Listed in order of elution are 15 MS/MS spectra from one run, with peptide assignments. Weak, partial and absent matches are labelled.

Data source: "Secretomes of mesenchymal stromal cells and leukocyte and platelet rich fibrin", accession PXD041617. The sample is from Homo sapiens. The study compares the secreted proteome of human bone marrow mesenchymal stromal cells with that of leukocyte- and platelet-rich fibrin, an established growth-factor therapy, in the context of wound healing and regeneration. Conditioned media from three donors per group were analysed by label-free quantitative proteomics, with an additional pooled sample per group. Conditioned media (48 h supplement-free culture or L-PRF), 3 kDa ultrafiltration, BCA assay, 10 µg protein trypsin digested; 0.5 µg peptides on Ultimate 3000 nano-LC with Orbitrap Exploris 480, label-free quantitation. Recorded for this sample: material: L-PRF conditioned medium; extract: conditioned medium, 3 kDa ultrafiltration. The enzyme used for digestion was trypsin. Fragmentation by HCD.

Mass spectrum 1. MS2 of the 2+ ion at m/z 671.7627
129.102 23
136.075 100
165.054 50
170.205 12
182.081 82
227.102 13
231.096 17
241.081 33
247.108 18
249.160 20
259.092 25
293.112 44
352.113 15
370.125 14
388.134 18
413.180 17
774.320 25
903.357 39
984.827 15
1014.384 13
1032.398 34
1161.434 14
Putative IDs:
1) KEEEEEEEEY (prob. 0.90)
Mods: none | Calculated monoisotopic mass: 1341.5096 Da | Mass error: +0.9 ppm
Fragment matches: 182.081: y1 +Y | 774.320: b6 | 903.357: b7 +E | 1032.398: b8 +E | 1161.434: b9 +E | 293.112: y2-H2O | 1014.384: b8-H2O | 231.096: int. EE-CO | 241.081: int. EE-H2O | 259.092: int. EE | 370.125: int. EEE-H2O | 388.134: int. EEE | 136.075: immonium Y

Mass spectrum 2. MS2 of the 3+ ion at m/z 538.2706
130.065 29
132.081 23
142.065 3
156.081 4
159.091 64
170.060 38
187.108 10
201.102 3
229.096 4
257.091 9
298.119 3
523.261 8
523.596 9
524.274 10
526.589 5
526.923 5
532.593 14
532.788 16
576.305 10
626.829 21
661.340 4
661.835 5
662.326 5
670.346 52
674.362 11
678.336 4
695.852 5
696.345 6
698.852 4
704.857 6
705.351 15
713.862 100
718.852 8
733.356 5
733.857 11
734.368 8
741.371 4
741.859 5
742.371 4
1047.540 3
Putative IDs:
1) WSSTSPHRPRFSPA (prob. 0.90)
Mods: none | Calculated monoisotopic mass: 1611.7906 Da | Mass error: -0.4 ppm
Fragment matches: 187.108: y2 +PA | 674.362: y6 | 532.788: y9++ +PHR | 576.305: y10++ +S | 626.829: y11++ +T | 670.346: b11++ | 713.862: b12++ +S | 1047.540: y9-NH3 | 524.274: y9-NH3++ | 661.340: b11-H2O++ | 661.835: b11-NH3++ | 704.857: b12-H2O++ | 705.351: b12-NH3++ | 532.593: precursor-NH3+++ | 159.091: immonium W

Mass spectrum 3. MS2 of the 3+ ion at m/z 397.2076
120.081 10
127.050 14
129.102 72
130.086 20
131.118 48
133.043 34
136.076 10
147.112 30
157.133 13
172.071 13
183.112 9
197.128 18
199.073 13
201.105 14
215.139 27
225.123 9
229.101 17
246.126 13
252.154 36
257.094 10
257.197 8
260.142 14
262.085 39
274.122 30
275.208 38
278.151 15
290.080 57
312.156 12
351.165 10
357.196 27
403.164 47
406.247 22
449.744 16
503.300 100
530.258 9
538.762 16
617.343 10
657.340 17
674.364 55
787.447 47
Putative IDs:
1) LC[Carbamidomethyl]ELGNPMKK (prob. 0.99)
Mods: carbamidomethylation on C2 | Calculated monoisotopic mass: 1188.5995 Da | Mass error: +1.2 ppm
Fragment matches: 147.112: y1 +K | 275.208: y2 +K | 406.247: y3 +M | 503.300: y4 +P | 252.154: y4++ | 617.343: y5 +N | 674.364: y6 +G | 787.447: y7 +L | 538.762: y9++ +C[Carbamidomethyl]E | 274.122: b2 +LC[Carbamidomethyl] | 403.164: b3 +E | 129.102: y1-H2O | 130.086: y1-NH3 | 257.197: y2-H2O | 657.340: y6-NH3 | 449.744: y8-H2O++ | 246.126: a2 | 172.071: int. GN | 201.105: int. PM-CO | 229.101: int. PM | 260.142: int. MK | 262.085: int. C[Carbamidomethyl]E-CO | 290.080: int. C[Carbamidomethyl]E | 357.196: int. PMK | 133.043: immonium C(cam)

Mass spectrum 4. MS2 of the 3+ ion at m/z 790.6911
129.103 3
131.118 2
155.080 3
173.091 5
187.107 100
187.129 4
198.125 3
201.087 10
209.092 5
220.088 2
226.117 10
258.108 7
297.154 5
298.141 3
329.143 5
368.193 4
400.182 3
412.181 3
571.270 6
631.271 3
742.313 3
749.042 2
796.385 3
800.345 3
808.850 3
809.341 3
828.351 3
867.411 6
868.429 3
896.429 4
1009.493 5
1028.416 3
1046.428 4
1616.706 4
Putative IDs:
1) AEGAATEEEGTPKESEPQAAAEPA (prob. 0.90)
Mods: none | Calculated monoisotopic mass: 2369.0507 Da | Mass error: +0.3 ppm
Fragment matches: 187.107: y2 +PA | 201.087: b2 +AE | 258.108: b3 +G | 329.143: b4 +A | 400.182: b5 +A | 1046.428: b11 | 1616.706: b16 | 808.850: b16++ | 298.141: y3-H2O | 1028.416: b11-H2O | 173.091: a2 | 198.125: int. PQ-CO | 226.117: int. PQ | 297.154: int. PQA | 368.193: int. PQAA | 571.270: int. PKESE

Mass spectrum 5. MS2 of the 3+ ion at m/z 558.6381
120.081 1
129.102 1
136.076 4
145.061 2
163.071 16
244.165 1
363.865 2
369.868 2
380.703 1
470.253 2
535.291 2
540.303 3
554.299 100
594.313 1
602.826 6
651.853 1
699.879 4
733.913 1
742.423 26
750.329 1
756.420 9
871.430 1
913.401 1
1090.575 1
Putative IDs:
1) REEAPSLRPAPPPISG (prob. 0.90)
Mods: none | Calculated monoisotopic mass: 1672.8897 Da | Mass error: +1.7 ppm
Fragment matches: 163.071: y2 +SG | 554.299: b10++ | 602.826: b11++ +P | 699.879: b13++ +PP | 756.420: b14++ +I | 145.061: y2-H2O | 594.313: b11-NH3++

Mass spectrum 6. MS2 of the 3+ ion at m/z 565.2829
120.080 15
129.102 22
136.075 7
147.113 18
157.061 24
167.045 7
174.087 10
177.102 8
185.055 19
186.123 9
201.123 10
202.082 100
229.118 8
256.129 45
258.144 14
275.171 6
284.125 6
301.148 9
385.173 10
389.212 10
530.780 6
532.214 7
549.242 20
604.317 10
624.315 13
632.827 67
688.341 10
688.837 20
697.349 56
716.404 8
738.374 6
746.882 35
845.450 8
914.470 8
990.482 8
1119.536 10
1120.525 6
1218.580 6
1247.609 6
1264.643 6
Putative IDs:
1) SNVEGFERLIC[Carbamidomethyl]NQK (prob. 0.99)
Mods: carbamidomethylation on C11 | Calculated monoisotopic mass: 1692.8254 Da | Mass error: +0.9 ppm
Fragment matches: 147.113: y1 +K | 275.171: y2 +Q | 389.212: y3 +N | 549.242: y4 +C[Carbamidomethyl] | 530.780: y8++ | 604.317: y9++ +F | 1264.643: y10 +G | 632.827: y10++ | 697.349: y11++ +E | 746.882: y12++ +V | 202.082: b2 +SN | 301.148: b3 +V | 129.102: y1-H2O | 258.144: y2-NH3 | 532.214: y4-NH3 | 1247.609: y10-NH3 | 624.315: y10-NH3++ | 688.341: y11-H2O++ | 688.837: y11-NH3++ | 738.374: y12-NH3++ | 185.055: b2-NH3 | 284.125: b3-NH3 | 174.087: a2 | 201.123: int. VE-CO | 229.118: int. VE | 120.080: immonium F

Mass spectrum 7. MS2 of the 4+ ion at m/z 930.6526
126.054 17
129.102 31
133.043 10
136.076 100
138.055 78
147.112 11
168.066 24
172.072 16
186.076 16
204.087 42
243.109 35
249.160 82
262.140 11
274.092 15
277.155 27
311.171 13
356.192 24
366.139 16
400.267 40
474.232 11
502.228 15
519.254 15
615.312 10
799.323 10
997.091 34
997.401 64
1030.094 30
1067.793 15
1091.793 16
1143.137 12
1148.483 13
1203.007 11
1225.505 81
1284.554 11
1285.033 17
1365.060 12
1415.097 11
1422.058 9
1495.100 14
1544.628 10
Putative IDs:
1) YLGNALVC[Carbamidomethyl]TC[Carbamidomethyl]YGGSRGFNC[Carbamidomethyl]ESKPEAEETC[Carbamidomethyl]FDK (prob. 0.90)
Mods: carbamidomethylation on C8, carbamidomethylation on C10, carbamidomethylation on C19 and carbamidomethylation on C29 | Calculated monoisotopic mass: 3718.5797 Da | Mass error: +0.4 ppm
Fragment matches: 147.112: y1 +K | 262.140: y2 +D | 799.323: y6 | 1225.505: y10 | 1203.007: y21++ | 1284.554: y22++ +Y | 1415.097: y24++ +TC[Carbamidomethyl] | 1495.100: y25++ +C[Carbamidomethyl] | 1544.628: y26++ +V | 1030.094: y26+++ | 1067.793: y27+++ +L | 1148.483: y30+++ +GNA | 277.155: b2 +YL | 519.254: b5 +GNA | 129.102: y1-H2O | 502.228: b5-NH3 | 615.312: b6-NH3 | 249.160: a2 | 172.072: int. GN | 243.109: int. GNA | 356.192: int. LGNA | 133.043: immonium C(cam) | 136.076: immonium Y

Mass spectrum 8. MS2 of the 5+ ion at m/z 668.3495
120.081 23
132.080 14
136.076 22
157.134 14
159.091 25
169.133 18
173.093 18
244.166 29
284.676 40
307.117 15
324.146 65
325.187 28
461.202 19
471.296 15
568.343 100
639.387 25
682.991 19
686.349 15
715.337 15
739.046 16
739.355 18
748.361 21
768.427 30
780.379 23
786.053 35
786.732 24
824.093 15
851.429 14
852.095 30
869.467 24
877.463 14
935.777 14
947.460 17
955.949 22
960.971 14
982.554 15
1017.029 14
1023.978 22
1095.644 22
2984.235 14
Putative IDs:
1) WHHTFYNELRVAPEEHPVLLTEAPLNPK (prob. 0.90)
Mods: none | Calculated monoisotopic mass: 3336.7044 Da | Mass error: +2.0 ppm
Fragment matches: 244.166: y2 +PK | 471.296: y4 +LN | 568.343: y5 +P | 284.676: y5++ | 639.387: y6 +A | 768.427: y7 +E | 869.467: y8 +T | 982.554: y9 +L | 1095.644: y10 +L | 324.146: b2 +WH | 461.202: b3 +H | 1023.978: b16++ | 682.991: b16+++ | 715.337: b17+++ +P | 748.361: b18+++ +V | 786.053: b19+++ +L | 325.187: int. PLN | 120.081: immonium F | 136.076: immonium Y | 159.091: immonium W

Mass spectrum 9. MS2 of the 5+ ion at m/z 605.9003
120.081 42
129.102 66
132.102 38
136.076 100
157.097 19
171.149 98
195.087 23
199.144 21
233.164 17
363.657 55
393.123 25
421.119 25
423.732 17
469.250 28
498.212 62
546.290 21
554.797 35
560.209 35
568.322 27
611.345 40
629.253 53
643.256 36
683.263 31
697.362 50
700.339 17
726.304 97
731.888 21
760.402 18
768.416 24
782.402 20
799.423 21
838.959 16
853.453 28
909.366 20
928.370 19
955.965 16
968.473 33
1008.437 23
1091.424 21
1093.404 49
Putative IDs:
1) VVDVSHEDPEVQFKWYVDGVEVHNAK (prob. 0.60)
2) something else (prob. 0.40)
Fragment matches: 469.250: y4 | 568.322: y5 +V | 697.362: y6 +E | 853.453: y8 +GV | 968.473: y9 +D | 199.144: b2 +VV | 129.102: y1-H2O | 700.339: y12-NH3++ | 171.149: a2 | 120.081: immonium F | 136.076: immonium Y

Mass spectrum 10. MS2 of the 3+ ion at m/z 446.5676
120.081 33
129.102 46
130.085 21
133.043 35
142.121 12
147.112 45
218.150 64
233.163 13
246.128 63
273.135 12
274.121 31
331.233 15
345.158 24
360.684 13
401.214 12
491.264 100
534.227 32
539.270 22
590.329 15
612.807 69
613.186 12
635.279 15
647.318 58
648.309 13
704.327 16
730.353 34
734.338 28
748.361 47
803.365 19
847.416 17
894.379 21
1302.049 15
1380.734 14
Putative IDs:
1) LFRDDTVC[Carbamidomethyl]LAK (prob. 0.99)
Mods: carbamidomethylation on C8 | Calculated monoisotopic mass: 1336.6809 Da | Mass error: +0.0 ppm
Fragment matches: 147.112: y1 +K | 218.150: y2 +A | 331.233: y3 +L | 491.264: y4 +C[Carbamidomethyl] | 590.329: y5 +V | 539.270: y9++ | 612.807: y10++ +F | 647.318: b5 | 748.361: b6 +T | 129.102: y1-H2O | 130.085: y1-NH3 | 730.353: b6-H2O | 233.163: a2 | 246.128: int. C[Carbamidomethyl]L-CO | 274.121: int. C[Carbamidomethyl]L | 345.158: int. C[Carbamidomethyl]LA | 534.227: int. FRDD | 120.081: immonium F | 133.043: immonium C(cam)

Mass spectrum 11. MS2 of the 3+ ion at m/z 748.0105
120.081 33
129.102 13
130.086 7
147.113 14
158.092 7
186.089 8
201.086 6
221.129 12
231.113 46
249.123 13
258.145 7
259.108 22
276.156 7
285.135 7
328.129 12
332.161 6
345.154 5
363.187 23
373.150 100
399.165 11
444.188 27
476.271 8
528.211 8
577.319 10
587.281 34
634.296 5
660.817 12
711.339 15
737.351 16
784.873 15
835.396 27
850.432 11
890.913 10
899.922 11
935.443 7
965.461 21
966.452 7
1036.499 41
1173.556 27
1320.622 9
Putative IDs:
1) [Glu->pyro-Glu]-EFNAETFTFHADIC[Carbamidomethyl]TLSEK (prob. 0.75)
2) something else (prob. 0.25)
Fragment matches: 147.113: y1 +K | 276.156: y2 +E | 363.187: y3 +S | 476.271: y4 +L | 577.319: y5 +T | 737.351: y6 +C[Carbamidomethyl] | 850.432: y7 +I | 965.461: y8 +D | 1036.499: y9 +A | 1173.556: y10 +H | 587.281: y10++ | 1320.622: y11 +F | 660.817: y11++ | 711.339: y12++ +T | 784.873: y13++ +F | 835.396: y14++ +T | 899.922: y15++ +E | 935.443: y16++ +A | 259.108: b2 +[Glu->pyro-Glu]-EF | 373.150: b3 +N | 444.188: b4 +A | 129.102: y1-H2O | 130.086: y1-NH3 | 258.145: y2-H2O | 890.913: y15-H2O++ | 231.113: a2 | 345.154: a3 | 158.092: int. NA-CO | 186.089: int. NA | 201.086: int. AE | 221.129: int. TF-CO | 249.123: int. TF | 285.135: int. FH | 120.081: immonium F

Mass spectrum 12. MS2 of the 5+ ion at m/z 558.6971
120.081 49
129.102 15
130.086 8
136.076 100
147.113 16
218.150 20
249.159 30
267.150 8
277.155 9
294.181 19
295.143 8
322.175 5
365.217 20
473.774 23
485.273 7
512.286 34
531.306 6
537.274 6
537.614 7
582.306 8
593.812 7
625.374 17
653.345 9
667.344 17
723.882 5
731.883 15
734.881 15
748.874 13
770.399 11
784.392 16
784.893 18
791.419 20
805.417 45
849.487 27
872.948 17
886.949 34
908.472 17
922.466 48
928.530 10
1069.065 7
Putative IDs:
1) YLYEIARRHPYFYAPE[Dehydrated]LLFFAK (prob. 0.85)
2) something else (prob. 0.15)
Mods: dehydration on E16 | Calculated monoisotopic mass: 2788.4530 Da | Mass error: -1.4 ppm
Fragment matches: 147.113: y1 +K | 218.150: y2 +A | 365.217: y3 +F | 512.286: y4 +F | 625.374: y5 +L | 849.487: y7 +E[Dehydrated]L | 473.774: y8++ +P | 277.155: b2 +YL | 731.883: b11++ | 805.417: b12++ +F | 886.949: b13++ +Y | 922.466: b14++ +A | 129.102: y1-H2O | 130.086: y1-NH3 | 928.530: y8-H2O | 582.306: y10-NH3++ | 249.159: a2 | 267.150: int. FF-CO | 295.143: int. FF | 322.175: int. PE[Dehydrated]L | 485.273: int. E[Dehydrated]LLF | 120.081: immonium F | 136.076: immonium Y

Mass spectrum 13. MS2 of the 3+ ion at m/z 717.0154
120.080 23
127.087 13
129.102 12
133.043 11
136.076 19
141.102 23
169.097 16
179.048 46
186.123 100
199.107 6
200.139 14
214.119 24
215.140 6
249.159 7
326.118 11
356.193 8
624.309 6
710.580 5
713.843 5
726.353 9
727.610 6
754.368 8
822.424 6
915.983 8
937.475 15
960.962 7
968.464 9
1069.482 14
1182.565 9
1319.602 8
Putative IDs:
1) NVNIQNFHISWKDGLGFC[Carbamidomethyl] (prob. 0.90)
Mods: carbamidomethylation on C18 | Calculated monoisotopic mass: 2148.0211 Da | Mass error: +1.5 ppm
Fragment matches: 179.048: y1 +C[Carbamidomethyl] | 326.118: y2 +F | 1069.482: y9 | 1182.565: y10 +I | 968.464: y16++ | 214.119: b2 +NV | 186.123: a2 | 356.193: int. NIQ | 120.080: immonium F | 133.043: immonium C(cam)

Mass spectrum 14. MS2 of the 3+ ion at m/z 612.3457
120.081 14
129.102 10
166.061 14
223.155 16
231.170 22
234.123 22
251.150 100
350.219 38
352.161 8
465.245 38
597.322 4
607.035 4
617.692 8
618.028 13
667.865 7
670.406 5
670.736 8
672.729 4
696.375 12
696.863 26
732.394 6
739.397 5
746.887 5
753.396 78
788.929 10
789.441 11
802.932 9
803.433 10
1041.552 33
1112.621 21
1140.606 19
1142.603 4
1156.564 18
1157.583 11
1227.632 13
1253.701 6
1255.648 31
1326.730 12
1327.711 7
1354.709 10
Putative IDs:
1) LHVDPENFRLLGNVLV (prob. 0.90)
Mods: none | Calculated monoisotopic mass: 1834.0101 Da | Mass error: +2.8 ppm
Fragment matches: 231.170: y2 +LV | 251.150: b2 +LH | 350.219: b3 +V | 465.245: b4 +D | 667.865: b11++ | 696.375: b12++ +G | 753.396: b13++ +N | 802.932: b14++ +V | 223.155: a2 | 352.161: int. HVD | 120.081: immonium F | 803.433: b14++ 13C

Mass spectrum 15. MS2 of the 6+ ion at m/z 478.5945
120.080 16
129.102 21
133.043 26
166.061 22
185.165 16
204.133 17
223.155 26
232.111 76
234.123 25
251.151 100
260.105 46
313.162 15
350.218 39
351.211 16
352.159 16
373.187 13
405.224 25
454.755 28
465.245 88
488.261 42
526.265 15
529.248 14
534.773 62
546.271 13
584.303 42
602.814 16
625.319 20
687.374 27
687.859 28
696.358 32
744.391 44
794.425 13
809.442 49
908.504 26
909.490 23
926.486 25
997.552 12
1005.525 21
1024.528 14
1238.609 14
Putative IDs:
1) LHVDPE[Dehydrated]NFRLLGNVLVC[Carbamidomethyl]VLAHHFGK (prob. 0.75)
2) something else (prob. 0.25)
Fragment matches: 204.133: y2 +GK | 488.261: y4 +HF | 625.319: y5 +H | 313.162: y5++ | 696.358: y6 +A | 809.442: y7 +L | 405.224: y7++ | 908.504: y8 +V | 454.755: y8++ | 534.773: y9++ +C[Carbamidomethyl] | 584.303: y10++ +V | 251.151: b2 +LH | 350.218: b3 +V | 465.245: b4 +D | 687.374: b12++ | 744.391: b13++ +N | 129.102: y1-H2O | 526.265: y9-NH3++ | 223.155: a2 | 232.111: int. VC[Carbamidomethyl]-CO | 260.105: int. VC[Carbamidomethyl] | 352.159: int. HVD | 373.187: int. LVC[Carbamidomethyl] | 529.248: int. E[Dehydrated]NFR | 120.080: immonium F | 133.043: immonium C(cam)